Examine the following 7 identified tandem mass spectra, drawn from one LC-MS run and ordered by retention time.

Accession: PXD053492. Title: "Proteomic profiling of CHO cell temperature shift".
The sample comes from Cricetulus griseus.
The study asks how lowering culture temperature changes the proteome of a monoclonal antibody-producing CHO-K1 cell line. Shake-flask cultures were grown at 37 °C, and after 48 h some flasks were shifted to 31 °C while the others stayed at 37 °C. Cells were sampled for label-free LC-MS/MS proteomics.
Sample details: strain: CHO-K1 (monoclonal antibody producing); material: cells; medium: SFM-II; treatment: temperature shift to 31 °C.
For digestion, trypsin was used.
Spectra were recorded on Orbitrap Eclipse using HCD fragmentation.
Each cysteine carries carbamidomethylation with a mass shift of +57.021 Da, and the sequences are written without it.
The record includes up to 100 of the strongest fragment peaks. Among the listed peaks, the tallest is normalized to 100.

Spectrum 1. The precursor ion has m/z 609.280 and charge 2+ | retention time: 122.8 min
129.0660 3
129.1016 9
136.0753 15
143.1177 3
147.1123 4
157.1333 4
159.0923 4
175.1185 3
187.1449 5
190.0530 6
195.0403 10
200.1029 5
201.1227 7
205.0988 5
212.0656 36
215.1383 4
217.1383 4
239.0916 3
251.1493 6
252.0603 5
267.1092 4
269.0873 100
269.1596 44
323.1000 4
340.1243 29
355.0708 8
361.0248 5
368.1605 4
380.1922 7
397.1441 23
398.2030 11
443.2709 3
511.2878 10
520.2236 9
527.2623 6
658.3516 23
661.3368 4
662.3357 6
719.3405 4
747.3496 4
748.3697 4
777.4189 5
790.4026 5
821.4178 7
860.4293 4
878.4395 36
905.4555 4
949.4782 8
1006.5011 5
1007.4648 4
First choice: (pyro)-QNNGEFQEIR
ID confidence: probable, 90%
Other possibilities: none found
Share of listed intensity explained: 20%
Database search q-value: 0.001
Peaks accounted for:
m/z 175.1185: y1
m/z 821.4178: y6
m/z 878.4395: y7
m/z 340.1243: b3
m/z 397.1441: b4
m/z 860.4293: y7-H2O
m/z 323.1000: b3-NH3

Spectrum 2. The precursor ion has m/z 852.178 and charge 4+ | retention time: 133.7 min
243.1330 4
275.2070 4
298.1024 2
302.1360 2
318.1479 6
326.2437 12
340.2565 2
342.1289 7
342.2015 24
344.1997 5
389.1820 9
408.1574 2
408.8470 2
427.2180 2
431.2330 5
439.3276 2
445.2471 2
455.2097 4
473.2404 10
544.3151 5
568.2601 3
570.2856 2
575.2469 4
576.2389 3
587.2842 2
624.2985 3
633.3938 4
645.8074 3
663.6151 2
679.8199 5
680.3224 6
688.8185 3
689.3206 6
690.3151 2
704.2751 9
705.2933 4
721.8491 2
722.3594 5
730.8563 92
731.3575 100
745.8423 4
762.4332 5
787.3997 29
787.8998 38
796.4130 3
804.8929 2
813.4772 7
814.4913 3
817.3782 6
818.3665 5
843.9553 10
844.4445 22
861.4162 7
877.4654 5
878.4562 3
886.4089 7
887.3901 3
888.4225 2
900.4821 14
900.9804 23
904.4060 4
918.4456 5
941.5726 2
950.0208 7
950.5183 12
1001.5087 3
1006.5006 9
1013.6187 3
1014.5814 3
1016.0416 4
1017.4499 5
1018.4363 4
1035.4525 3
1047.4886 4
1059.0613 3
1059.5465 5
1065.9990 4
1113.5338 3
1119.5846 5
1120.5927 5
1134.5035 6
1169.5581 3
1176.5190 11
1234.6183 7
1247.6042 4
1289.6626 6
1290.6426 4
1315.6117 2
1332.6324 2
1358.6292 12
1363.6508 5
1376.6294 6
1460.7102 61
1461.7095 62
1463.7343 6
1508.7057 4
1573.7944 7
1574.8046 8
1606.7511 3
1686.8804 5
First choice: VLEMPYQGEELSMVILLPEDIEDESTGLKK
ID confidence: confident, 99%
Other possibilities: none found
Share of listed intensity explained: 75%
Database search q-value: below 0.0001
Peaks accounted for:
m/z 275.2070: y2
m/z 633.3938: y6
m/z 762.4332: y7
m/z 877.4654: y8
m/z 1006.5006: y9
m/z 1119.5846: y10
m/z 1234.6183: y11
m/z 1363.6508: y12
m/z 1460.7102: y13
m/z 730.8563: y13^2+
m/z 1573.7944: y14
m/z 787.3997: y14^2+
m/z 1686.8804: y15
m/z 843.9553: y15^2+
m/z 900.4821: y16^2+
m/z 950.0208: y17^2+
m/z 1059.0613: y19^2+
m/z 342.2015: b3
m/z 473.2404: b4
m/z 570.2856: b5
m/z 861.4162: b7
m/z 918.4456: b8
m/z 1047.4886: b9
m/z 1176.5190: b10
m/z 1376.6294: b12
m/z 1606.7511: b14
m/z 721.8491: y13-H2O^2+
m/z 1358.6292: b12-H2O
m/z 445.2471: a4
m/z 243.1330: int. LE
m/z 318.1479: int. SMV
m/z 326.2437: int. VIL
m/z 340.2565: int. ILL
m/z 342.1289: int. PED
m/z 344.1997: int. MVI
m/z 389.1820: int. PYQ
m/z 431.2330: int. LSMV
m/z 439.3276: int. VILL
m/z 455.2097: int. LPED
m/z 575.2469: int. PYQGE
m/z 731.3575: y13^2+ iso1
m/z 787.8998: y14^2+ iso1
m/z 900.9804: y16^2+ iso1
m/z 950.5183: y17^2+ iso1
m/z 1120.5927: y10 iso1
m/z 1461.7095: y13 iso1
m/z 1574.8046: y14 iso1

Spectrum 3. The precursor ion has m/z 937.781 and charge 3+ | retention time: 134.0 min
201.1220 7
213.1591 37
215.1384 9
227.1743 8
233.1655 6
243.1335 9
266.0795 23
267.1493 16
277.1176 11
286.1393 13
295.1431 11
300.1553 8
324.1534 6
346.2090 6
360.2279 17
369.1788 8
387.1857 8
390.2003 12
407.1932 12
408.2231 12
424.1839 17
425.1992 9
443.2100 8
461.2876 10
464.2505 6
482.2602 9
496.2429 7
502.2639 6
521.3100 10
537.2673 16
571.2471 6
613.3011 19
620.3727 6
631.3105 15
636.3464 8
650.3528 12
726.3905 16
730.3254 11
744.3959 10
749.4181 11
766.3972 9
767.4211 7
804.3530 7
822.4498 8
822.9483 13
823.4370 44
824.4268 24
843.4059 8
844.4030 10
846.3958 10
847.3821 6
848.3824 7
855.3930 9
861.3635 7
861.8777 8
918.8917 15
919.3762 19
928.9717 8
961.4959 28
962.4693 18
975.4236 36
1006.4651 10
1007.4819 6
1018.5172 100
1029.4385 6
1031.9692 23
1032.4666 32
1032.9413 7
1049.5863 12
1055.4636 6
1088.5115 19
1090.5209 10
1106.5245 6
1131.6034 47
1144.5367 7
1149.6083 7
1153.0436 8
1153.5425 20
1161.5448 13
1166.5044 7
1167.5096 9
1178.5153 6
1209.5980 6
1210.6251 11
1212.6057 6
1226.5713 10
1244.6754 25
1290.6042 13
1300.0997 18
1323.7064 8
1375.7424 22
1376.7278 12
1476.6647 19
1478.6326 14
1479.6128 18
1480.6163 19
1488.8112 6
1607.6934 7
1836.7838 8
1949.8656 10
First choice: VIFFELILDNMGEEAQEQEDWKK
ID confidence: confident, 99%
Other possibilities: none found
Share of listed intensity explained: 33%
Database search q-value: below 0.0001
Peaks accounted for:
m/z 461.2876: y3
m/z 962.4693: y7
m/z 1090.5209: y8
m/z 1161.5448: y9
m/z 1290.6042: y10
m/z 1476.6647: y12
m/z 1607.6934: y13
m/z 804.3530: y13^2+
m/z 861.3635: y14^2+
m/z 1836.7838: y15
m/z 918.8917: y15^2+
m/z 1949.8656: y16
m/z 975.4236: y16^2+
m/z 1031.9692: y17^2+
m/z 1088.5115: y18^2+
m/z 1153.0436: y19^2+
m/z 1226.5713: y20^2+
m/z 1300.0997: y21^2+
m/z 213.1591: b2
m/z 360.2279: b3
m/z 636.3464: b5
m/z 749.4181: b6
m/z 1144.5367: y9-NH3
m/z 730.3254: y12-NH3^2+
m/z 390.2003: int. FEL
m/z 424.1839: int. FFE
m/z 537.2673: int. IFFE
m/z 1032.4666: y17^2+ iso1
m/z 1153.5425: y19^2+ iso1
Further peaks fit a co-eluting peptide: DGILSDEIYCPPETAVLLGSYAVQAK [z=3] - b3 286.1393, y3 346.2090, b8 843.4059, b10 1166.5044

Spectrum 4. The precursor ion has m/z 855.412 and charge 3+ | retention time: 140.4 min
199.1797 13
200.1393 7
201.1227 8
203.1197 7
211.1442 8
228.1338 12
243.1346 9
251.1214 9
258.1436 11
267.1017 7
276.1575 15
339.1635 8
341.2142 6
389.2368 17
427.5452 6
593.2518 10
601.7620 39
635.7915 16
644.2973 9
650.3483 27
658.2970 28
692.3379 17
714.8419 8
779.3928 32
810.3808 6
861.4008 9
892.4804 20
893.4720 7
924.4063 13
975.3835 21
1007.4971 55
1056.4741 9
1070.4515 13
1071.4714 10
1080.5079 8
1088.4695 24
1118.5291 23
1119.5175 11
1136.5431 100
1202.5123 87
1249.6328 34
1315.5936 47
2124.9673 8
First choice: FMLDHEDSLNLIEDLENFLEK
ID confidence: confident, 99%
Other possibilities: none found
Share of listed intensity explained: 81%
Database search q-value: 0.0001
Peaks accounted for:
m/z 276.1575: y2
m/z 389.2368: y3
m/z 650.3483: y5
m/z 779.3928: y6
m/z 892.4804: y7
m/z 1007.4971: y8
m/z 1136.5431: y9
m/z 1249.6328: y10
m/z 644.2973: b5
m/z 975.3835: b8
m/z 1088.4695: b9
m/z 1202.5123: b10
m/z 601.7620: b10^2+
m/z 1315.5936: b11
m/z 658.2970: b11^2+
m/z 714.8419: b12^2+
m/z 258.1436: y2-H2O
m/z 1118.5291: y9-H2O
m/z 1119.5175: y9-NH3
m/z 1070.4515: b9-H2O
m/z 593.2518: b10-NH3^2+
m/z 251.1214: a2
m/z 200.1393: int. LN-CO
m/z 201.1227: int. SL
m/z 228.1338: int. LN
m/z 243.1346: int. IE

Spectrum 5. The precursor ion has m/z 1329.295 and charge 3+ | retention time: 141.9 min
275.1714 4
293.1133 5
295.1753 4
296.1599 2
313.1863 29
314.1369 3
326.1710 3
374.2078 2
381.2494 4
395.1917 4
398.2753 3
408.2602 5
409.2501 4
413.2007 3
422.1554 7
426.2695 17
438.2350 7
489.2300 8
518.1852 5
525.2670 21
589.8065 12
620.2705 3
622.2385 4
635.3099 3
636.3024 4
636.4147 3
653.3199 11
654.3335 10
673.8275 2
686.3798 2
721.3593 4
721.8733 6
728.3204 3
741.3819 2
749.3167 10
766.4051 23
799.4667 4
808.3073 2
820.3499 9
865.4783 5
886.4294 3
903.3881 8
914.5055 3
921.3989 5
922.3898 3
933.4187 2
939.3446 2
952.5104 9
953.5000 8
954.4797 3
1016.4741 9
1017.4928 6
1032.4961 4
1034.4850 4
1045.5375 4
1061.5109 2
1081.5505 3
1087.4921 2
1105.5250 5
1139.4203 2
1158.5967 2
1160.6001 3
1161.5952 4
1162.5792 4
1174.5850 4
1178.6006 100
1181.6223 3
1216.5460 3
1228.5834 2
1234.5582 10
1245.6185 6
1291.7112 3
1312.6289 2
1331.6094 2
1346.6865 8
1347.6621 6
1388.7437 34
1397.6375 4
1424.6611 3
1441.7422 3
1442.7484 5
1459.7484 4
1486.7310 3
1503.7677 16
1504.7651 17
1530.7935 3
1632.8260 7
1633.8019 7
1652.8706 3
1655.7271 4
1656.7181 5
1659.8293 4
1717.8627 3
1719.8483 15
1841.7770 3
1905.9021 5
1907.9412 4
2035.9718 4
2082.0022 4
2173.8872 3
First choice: QLAIPLYDMEATLAEYEEWSEDPIPESVLQSYQK
ID confidence: confident, 99%
Other possibilities: none found
Share of listed intensity explained: 70%
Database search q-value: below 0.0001
Peaks accounted for:
m/z 275.1714: y2
m/z 438.2350: y3
m/z 525.2670: y4
m/z 653.3199: y5
m/z 766.4051: y6
m/z 865.4783: y7
m/z 952.5104: y8
m/z 1081.5505: y9
m/z 1178.6006: y10
m/z 589.8065: y10^2+
m/z 1291.7112: y11
m/z 1388.7437: y12
m/z 1503.7677: y13
m/z 1632.8260: y14
m/z 1719.8483: y15
m/z 1905.9021: y16
m/z 313.1863: b3
m/z 426.2695: b4
m/z 636.4147: b6
m/z 799.4667: b7
m/z 914.5055: b8
m/z 1045.5375: b9
m/z 1174.5850: b10
m/z 1245.6185: b11
m/z 1346.6865: b12
m/z 1459.7484: b13
m/z 1530.7935: b14
m/z 1659.8293: b15
m/z 635.3099: y5-H2O
m/z 636.3024: y5-NH3
m/z 1160.6001: y10-H2O
m/z 1161.5952: y10-NH3
m/z 1486.7310: y13-NH3
m/z 1397.6375: y24-H2O^2+
m/z 295.1753: b3-H2O
m/z 296.1599: b3-NH3
m/z 408.2602: b4-H2O
m/z 409.2501: b4-NH3
m/z 1441.7422: b13-H2O
m/z 1442.7484: b13-NH3
m/z 398.2753: a4
m/z 293.1133: int. EY
m/z 314.1369: int. PES
m/z 326.1710: int. DPI
m/z 374.2078: int. PLY
m/z 413.2007: int. PESV
m/z 422.1554: int. EYE
m/z 518.1852: int. WSED
m/z 620.2705: int. PLYDM
m/z 749.3167: int. PLYDME
m/z 1504.7651: y13 iso1

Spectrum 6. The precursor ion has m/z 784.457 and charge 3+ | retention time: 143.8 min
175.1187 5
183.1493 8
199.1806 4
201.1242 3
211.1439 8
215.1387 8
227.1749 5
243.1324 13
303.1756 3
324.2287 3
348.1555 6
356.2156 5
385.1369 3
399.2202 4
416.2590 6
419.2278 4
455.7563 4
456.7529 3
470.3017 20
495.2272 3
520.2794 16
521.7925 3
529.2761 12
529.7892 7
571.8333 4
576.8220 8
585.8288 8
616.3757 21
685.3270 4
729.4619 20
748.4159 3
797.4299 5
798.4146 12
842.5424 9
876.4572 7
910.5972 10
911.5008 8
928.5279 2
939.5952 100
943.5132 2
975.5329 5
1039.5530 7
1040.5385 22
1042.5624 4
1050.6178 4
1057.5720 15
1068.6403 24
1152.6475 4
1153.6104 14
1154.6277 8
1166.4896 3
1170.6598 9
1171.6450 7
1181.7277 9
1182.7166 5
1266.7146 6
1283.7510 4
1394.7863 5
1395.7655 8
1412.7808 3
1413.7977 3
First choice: QPEHPLILELLEPLLSIIQR
ID confidence: confident, 99%
Other possibilities: none found
Share of listed intensity explained: 81%
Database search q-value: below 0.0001
Peaks accounted for:
m/z 175.1187: y1
m/z 303.1756: y2
m/z 416.2590: y3
m/z 616.3757: y5
m/z 729.4619: y6
m/z 842.5424: y7
m/z 939.5952: y8
m/z 470.3017: y8^2+
m/z 1068.6403: y9
m/z 1181.7277: y10
m/z 928.5279: b8
m/z 1057.5720: b9
m/z 1170.6598: b10
m/z 585.8288: b10^2+
m/z 1283.7510: b11
m/z 1412.7808: b12
m/z 1050.6178: y9-H2O
m/z 685.3270: b6-NH3
m/z 797.4299: b7-H2O
m/z 798.4146: b7-NH3
m/z 399.2202: b7-H2O^2+
m/z 911.5008: b8-NH3
m/z 455.7563: b8-H2O^2+
m/z 1039.5530: b9-H2O
m/z 1040.5385: b9-NH3
m/z 520.2794: b9-H2O^2+
m/z 1152.6475: b10-H2O
m/z 1153.6104: b10-NH3
m/z 576.8220: b10-H2O^2+
m/z 1266.7146: b11-NH3
m/z 1394.7863: b12-H2O
m/z 1395.7655: b12-NH3
m/z 183.1493: int. PL-CO
m/z 199.1806: int. LI-CO
m/z 201.1242: int. LS
m/z 211.1439: int. PL
m/z 215.1387: int. LE-CO
m/z 227.1749: int. LI
m/z 243.1324: int. LE
m/z 324.2287: int. PLI
m/z 356.2156: int. ILE

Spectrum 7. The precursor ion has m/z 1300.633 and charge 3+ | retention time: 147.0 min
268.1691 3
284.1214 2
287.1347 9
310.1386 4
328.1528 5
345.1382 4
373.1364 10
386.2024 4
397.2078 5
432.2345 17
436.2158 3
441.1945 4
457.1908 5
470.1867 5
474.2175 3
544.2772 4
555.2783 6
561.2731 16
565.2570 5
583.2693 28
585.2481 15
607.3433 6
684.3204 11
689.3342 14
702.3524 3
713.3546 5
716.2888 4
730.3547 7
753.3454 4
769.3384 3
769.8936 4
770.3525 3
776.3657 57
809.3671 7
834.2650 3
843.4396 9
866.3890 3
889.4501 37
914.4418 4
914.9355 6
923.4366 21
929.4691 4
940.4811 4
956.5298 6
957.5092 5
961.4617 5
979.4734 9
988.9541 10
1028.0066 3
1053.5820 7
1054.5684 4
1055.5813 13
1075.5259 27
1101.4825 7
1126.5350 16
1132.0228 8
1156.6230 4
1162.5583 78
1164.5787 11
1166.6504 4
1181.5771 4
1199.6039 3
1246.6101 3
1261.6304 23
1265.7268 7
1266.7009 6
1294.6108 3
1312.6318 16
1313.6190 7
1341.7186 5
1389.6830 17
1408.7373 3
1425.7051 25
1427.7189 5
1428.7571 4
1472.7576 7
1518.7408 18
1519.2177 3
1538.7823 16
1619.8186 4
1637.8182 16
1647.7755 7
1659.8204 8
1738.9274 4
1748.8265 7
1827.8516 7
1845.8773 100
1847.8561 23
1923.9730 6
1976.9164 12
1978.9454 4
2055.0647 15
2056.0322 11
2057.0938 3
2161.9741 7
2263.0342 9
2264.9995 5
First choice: GGEEPLPEGLFWLLVTGQMPTEEQVSWLSQEWAR
ID confidence: confident, 99%
Other possibilities: none found
Share of listed intensity explained: 73%
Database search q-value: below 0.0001
Peaks accounted for:
m/z 432.2345: y3
m/z 561.2731: y4
m/z 689.3342: y5
m/z 776.3657: y6
m/z 889.4501: y7
m/z 1075.5259: y8
m/z 1162.5583: y9
m/z 1261.6304: y10
m/z 1389.6830: y11
m/z 1518.7408: y12
m/z 1647.7755: y13
m/z 1748.8265: y14
m/z 1845.8773: y15
m/z 923.4366: y15^2+
m/z 1976.9164: y16
m/z 988.9541: y16^2+
m/z 2161.9741: y18
m/z 2263.0342: y19
m/z 1132.0228: y19^2+
m/z 1181.5771: y20^2+
m/z 373.1364: b4
m/z 470.1867: b5
m/z 583.2693: b6
m/z 809.3671: b8
m/z 866.3890: b9
m/z 979.4734: b10
m/z 1126.5350: b11
m/z 1312.6318: b12
m/z 1425.7051: b13
m/z 1538.7823: b14
m/z 1738.9274: b16
m/z 1923.9730: b18
m/z 1827.8516: y15-H2O
m/z 914.4418: y15-H2O^2+
m/z 914.9355: y15-NH3^2+
m/z 565.2570: b6-H2O
m/z 961.4617: b10-H2O
m/z 1619.8186: b15-H2O
m/z 345.1382: a4
m/z 555.2783: a6
m/z 1294.6108: prec-H2O^3+
m/z 284.1214: int. PEG
m/z 287.1347: int. TGQ
m/z 386.2024: int. VTGQ
m/z 397.2078: int. LPEG
m/z 457.1908: int. PTEE
m/z 544.2772: int. PEGLF
m/z 585.2481: int. PTEEQ
m/z 607.3433: int. PLPEGL
m/z 684.3204: int. PTEEQV
m/z 730.3547: int. PEGLFW